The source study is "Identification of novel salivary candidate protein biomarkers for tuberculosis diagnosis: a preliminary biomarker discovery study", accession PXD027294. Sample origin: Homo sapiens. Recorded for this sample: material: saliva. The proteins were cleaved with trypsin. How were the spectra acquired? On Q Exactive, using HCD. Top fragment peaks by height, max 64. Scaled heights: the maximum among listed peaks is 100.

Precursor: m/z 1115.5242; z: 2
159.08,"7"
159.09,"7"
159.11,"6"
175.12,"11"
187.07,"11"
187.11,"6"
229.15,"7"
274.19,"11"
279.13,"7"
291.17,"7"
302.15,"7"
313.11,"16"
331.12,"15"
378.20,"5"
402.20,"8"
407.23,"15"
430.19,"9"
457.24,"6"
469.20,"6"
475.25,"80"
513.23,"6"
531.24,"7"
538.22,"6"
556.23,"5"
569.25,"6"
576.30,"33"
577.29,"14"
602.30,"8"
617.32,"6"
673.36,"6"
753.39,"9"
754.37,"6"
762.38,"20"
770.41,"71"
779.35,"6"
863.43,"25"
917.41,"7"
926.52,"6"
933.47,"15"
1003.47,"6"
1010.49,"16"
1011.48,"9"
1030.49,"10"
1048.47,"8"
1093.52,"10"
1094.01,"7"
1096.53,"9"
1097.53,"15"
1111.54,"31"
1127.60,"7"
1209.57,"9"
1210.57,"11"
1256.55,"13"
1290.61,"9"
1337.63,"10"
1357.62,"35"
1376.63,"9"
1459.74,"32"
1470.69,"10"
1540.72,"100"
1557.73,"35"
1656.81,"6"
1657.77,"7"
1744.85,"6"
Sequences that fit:
- SVEGNSVSITC(+57.02)YYPPTSVNR: confident, 98%
Molecular formula: C95H148N26O34S
Theoretical neutral mass: 2229.0372 Da
Error: -1.5 ppm
Matched intensity: 47%
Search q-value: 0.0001
From protein: Polymeric immunoglobulin receptor (PIGR, P01833)
Location: 30-49
Measured neutral mass: 2229.034 Da
Peptide ends: one end was not made by the enzyme
Stretches of unproven order: S1-V2, E3-S6, T16-N19
Annotation: internal EG-CO at 159.08, a2 at 159.11, y1 at 175.12, internal EG at 187.07, b2 at 187.11, internal TSVN at 402.20, b5-H2O at 469.20, b6-H2O at 556.23, y5 at 576.30, y6 at 673.36, y7-NH3 at 753.39, y7 at 770.41, y13²⁺ at 779.35, y15-H2O²⁺ at 863.43, y8 at 933.47, y9 at 1096.53, y10 at 1256.55, y11 at 1357.62, y12 at 1470.69, y13-NH3 at 1540.72, y13 at 1557.73, y14 at 1656.81